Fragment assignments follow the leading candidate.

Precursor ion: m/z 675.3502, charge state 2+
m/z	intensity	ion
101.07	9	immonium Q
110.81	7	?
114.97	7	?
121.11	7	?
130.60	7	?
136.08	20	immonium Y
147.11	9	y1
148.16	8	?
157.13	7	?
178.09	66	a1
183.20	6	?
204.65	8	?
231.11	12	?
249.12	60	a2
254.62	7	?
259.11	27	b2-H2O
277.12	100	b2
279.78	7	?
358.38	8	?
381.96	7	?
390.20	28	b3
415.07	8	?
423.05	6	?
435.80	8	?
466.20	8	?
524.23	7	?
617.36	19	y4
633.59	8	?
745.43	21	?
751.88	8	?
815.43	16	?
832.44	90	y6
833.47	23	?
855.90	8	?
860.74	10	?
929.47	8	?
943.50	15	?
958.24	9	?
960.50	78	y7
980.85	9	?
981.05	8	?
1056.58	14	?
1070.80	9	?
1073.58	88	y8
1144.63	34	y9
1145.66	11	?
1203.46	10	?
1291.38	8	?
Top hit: [Acetyl]-YALQSQQRWK, probability 0.99
Elemental formula: C61H92N18O17
Share of listed intensity explained: 66%
Protein match: 3-ketoacyl-CoA thiolase, mitochondrial (ACAA2, P42765)
Order not fixed by the main ion series: S5-Q6, Q7-W9

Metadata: Sample origin: Homo sapiens. The peptides come from proteins digested with trypsin. Note that fragmentation was by HCD.